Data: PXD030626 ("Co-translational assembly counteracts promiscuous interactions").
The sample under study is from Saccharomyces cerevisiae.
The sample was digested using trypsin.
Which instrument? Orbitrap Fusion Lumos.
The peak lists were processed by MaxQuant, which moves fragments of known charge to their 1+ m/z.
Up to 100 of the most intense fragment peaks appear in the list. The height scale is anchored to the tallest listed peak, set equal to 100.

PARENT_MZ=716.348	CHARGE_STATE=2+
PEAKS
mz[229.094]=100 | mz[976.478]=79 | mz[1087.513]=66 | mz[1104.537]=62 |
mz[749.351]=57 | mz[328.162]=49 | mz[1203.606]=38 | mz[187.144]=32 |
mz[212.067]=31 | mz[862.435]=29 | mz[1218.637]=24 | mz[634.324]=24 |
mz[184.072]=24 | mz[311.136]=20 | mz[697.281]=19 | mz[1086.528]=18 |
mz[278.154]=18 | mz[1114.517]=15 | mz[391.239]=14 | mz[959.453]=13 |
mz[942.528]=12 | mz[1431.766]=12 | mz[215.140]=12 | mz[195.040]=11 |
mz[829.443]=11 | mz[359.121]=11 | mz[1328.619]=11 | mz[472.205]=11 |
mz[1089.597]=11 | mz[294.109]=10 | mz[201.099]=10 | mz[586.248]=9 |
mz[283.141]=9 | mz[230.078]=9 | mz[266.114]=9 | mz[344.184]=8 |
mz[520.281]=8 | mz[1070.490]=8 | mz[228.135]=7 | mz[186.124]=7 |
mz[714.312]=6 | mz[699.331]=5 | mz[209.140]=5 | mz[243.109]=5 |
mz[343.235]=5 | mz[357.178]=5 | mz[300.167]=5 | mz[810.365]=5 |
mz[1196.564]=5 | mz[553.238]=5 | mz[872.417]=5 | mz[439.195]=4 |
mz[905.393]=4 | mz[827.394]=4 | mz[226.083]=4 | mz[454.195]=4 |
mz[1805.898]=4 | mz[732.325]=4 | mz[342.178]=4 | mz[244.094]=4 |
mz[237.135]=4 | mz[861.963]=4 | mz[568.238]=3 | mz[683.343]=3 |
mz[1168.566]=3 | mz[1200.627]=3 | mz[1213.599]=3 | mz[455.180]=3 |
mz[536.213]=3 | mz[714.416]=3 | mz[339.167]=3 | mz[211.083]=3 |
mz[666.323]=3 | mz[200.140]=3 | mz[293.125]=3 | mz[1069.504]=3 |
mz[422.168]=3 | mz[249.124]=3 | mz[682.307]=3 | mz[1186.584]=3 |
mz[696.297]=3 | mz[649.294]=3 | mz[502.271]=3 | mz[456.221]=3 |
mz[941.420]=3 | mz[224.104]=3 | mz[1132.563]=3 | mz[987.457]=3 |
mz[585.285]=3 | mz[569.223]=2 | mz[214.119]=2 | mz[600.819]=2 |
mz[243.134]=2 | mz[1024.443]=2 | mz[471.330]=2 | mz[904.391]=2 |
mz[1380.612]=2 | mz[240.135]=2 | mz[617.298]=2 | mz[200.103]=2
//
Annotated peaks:
* 186.12 = internal NV-CO
* 200.14 = internal VQ-CO
* 201.10 = a2
* 211.08 = b2-H2O
* 212.07 = b2-NH3
* 214.12 = internal NV
* 215.14 = internal EL-CO
* 226.08 = internal NE-H2O
* 228.14 = internal VQ
* 229.09 = b2
* 230.08 = internal DN
* 243.11 = internal QN
* 243.13 = internal EL
* 244.09 = internal NE
* 278.15 = y2
* 300.17 = a3
* 311.14 = b3-NH3
* 328.16 = b3
* 339.17 = internal NEL-H2O
* 342.18 = internal NVQ
* 357.18 = internal NEL
* 359.12 = internal DNE
* 391.24 = y3
* 439.20 = b4-NH3
* 456.22 = b4
* 472.21 = internal IDNE
* 502.27 = y4-H2O
* 520.28 = y4
* 553.24 = b5-NH3
* 617.30 = y5-NH3
* 634.32 = y5
* 666.32 = b6-NH3
* 683.34 = b6
* 732.33 = y6-NH3
* 749.35 = y6
* 862.44 = y7
* 959.45 = y8-NH3
* 976.48 = y8
* 1024.44 = b9-NH3
* 1086.53 = y9-H2O
* 1087.51 = y9-NH3
* 1104.54 = y9
* 1186.58 = y10-NH3
* 1203.61 = y10
Leading candidate: NNVQNIDNELMK
Estimated probability: 99%
Modified residues: none
Formula: C58H98N18O22S
Calculated monoisotopic mass: 1430.6824 Da
Source protein: Ubiquitin carboxyl-terminal hydrolase 2 (UBP2, Q01476)
Location: 1158-1169
Protein's organism: Saccharomyces cerevisiae
Precursor neutral mass: 1430.681 Da